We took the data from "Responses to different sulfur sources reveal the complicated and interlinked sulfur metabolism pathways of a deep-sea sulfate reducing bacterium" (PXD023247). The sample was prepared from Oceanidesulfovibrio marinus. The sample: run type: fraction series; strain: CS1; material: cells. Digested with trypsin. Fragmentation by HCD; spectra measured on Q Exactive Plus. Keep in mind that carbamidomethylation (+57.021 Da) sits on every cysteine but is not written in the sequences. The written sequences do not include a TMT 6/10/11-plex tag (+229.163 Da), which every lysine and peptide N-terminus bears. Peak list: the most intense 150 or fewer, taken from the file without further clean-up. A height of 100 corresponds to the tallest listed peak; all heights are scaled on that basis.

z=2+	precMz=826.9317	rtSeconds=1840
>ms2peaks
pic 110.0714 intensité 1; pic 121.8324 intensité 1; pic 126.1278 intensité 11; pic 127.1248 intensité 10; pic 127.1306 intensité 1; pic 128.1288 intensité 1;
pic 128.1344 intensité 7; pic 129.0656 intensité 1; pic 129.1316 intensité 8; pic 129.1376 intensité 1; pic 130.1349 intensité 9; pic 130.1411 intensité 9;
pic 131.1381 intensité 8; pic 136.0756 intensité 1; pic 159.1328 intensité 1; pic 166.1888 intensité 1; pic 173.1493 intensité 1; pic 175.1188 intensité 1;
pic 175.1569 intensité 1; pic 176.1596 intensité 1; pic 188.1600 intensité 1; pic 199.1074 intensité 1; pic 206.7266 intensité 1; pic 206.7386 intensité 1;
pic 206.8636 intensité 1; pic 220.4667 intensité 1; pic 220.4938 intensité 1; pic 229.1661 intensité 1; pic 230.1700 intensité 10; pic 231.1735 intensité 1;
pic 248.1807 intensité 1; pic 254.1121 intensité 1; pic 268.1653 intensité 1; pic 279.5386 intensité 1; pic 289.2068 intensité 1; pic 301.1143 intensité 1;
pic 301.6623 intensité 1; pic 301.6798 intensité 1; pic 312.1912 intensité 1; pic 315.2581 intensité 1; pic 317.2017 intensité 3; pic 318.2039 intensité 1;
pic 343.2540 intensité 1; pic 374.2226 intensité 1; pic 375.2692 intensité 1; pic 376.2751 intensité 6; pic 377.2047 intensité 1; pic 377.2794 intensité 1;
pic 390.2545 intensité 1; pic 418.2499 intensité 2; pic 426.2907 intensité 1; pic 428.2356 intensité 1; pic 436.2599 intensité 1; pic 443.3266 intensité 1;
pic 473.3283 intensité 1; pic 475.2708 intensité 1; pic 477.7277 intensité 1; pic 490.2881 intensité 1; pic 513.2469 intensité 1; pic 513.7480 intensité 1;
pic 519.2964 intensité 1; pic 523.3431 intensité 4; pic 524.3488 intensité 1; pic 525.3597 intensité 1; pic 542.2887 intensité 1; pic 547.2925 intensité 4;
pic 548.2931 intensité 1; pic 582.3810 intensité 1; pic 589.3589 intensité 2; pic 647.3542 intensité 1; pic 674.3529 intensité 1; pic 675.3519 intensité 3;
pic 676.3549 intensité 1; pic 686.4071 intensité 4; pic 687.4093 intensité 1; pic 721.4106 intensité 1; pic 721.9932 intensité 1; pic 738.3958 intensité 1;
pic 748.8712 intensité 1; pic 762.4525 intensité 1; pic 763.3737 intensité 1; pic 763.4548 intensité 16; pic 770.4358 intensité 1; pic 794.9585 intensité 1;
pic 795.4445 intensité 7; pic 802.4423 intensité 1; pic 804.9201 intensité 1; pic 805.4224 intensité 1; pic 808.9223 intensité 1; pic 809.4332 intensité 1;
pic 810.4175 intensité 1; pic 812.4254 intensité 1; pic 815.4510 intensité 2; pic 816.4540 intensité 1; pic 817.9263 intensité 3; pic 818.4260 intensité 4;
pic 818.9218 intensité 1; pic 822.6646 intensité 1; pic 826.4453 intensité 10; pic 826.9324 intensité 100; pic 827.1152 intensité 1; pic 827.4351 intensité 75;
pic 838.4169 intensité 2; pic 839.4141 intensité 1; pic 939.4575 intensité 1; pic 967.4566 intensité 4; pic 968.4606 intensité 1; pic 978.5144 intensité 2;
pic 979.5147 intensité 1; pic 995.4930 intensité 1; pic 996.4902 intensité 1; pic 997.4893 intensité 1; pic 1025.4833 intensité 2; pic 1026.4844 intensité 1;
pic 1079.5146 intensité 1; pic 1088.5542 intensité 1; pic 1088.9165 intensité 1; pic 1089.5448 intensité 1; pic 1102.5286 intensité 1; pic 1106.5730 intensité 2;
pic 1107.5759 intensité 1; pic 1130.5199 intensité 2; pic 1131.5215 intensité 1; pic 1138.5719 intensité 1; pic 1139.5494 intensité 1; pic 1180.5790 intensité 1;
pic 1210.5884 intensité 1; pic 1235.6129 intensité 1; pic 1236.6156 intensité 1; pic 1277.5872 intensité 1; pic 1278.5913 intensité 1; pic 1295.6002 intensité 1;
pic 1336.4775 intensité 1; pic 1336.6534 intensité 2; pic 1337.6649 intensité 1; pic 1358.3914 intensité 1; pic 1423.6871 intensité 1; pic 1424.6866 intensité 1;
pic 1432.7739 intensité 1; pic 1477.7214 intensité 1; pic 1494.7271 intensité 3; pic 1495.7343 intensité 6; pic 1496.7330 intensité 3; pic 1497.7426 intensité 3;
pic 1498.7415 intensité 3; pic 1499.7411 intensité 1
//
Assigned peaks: 376.28 is y1 | 523.34 is y2 | 686.41 is y3 | 815.45 is y4 | 978.51 is y5 | 1106.57 is y6 | 1235.61 is y7 | 1336.65 is y8 | 317.20 is b1 | 418.25 is b2 | 547.29 is b3 | 675.35 is b4 | 838.42 is b5 | 967.46 is b6 | 1130.52 is b7 | 1277.59 is b8 | 1088.55 is y6-H2O | 1089.54 is y6-NH3 | 289.21 is a1 | 390.25 is a2 | 519.30 is a3 | 647.35 is a4 | 810.42 is a5 | 939.46 is a6 | 1102.53 is a7 | 817.93 is precursor-H2O^2+ | 818.43 is precursor-NH3^2+ | 826.93 is precursor^2+ | 136.08 is Y immonium | 230.17 is intact tag | 126.13 is reporter ion | 127.12 is reporter ion | 127.13 is reporter ion | 128.13 is reporter ion | 128.13 is reporter ion | 129.13 is reporter ion | 129.14 is reporter ion | 130.13 is reporter ion | 130.14 is reporter ion | 131.14 is reporter ion | 231.17 is intact tag isotope | 318.20 is b1 isotope | 377.28 is y1 isotope | 524.35 is y2 isotope | 548.29 is b3 isotope | 676.35 is b4 isotope | 687.41 is y3 isotope | 816.45 is y4 isotope | 818.92 is precursor-NH3^2+ isotope | 827.44 is precursor^2+ isotope | 839.41 is b5 isotope | 968.46 is b6 isotope | 979.51 is y5 isotope | 1107.58 is y6 isotope | 1131.52 is b7 isotope | 1236.62 is y7 isotope | 1278.59 is b8 isotope | 1337.66 is y8 isotope
Candidate: STEQYEYFK (0.99)
Mass error: -0.7 ppm | Intensity explained: 76% | Bond coverage: 8 of 8 | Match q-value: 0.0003 | Protein: ABC transporter domain-containing protein (DQK91_05370, A0A6P1ZLV0) | Protein's organism: Oceanidesulfovibrio marinus | Precursor neutral mass: 1651.849 Da